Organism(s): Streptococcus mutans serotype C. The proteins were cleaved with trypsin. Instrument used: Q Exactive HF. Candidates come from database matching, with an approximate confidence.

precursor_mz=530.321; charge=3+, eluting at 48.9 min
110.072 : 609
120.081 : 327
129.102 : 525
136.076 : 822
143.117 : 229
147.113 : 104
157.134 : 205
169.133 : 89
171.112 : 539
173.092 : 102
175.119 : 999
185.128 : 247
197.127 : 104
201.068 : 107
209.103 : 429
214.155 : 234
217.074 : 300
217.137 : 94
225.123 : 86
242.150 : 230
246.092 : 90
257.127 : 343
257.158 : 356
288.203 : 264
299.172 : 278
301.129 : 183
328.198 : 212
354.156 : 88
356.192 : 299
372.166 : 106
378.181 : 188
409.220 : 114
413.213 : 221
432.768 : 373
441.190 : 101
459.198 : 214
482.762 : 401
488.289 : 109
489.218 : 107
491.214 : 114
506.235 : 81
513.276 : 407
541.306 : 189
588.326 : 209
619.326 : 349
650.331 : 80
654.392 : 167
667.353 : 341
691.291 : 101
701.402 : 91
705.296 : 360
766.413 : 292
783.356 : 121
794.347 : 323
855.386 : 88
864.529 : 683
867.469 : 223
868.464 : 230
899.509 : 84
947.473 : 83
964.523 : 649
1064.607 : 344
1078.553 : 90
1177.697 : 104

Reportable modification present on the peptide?
Modifications to report: none.

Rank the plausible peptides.
- IGLQIAEPIIKHEK (99%)

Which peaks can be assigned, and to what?
y7+: 864.529
immonium H: 110.072
b2+: 171.112
y1-H2O+: 129.102
y7++: 432.768
y9+: 1064.607
int(GLQ): 299.172
a2+: 143.117
y3+: 413.213
y4+: 541.306
y5+: 654.392
y8-H2O++: 488.289
y1+: 147.113
y10+: 1177.697
y12-NH3++: 701.402

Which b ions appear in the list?
b2.

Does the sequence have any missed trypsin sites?
1 (after K11).

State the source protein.
ABC transporter ATP-binding protein (IGS65_006535, A0AAX1K1R1), residues 110 to 123.

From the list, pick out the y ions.
y1, y3, y4, y5, y7, y9 and y10.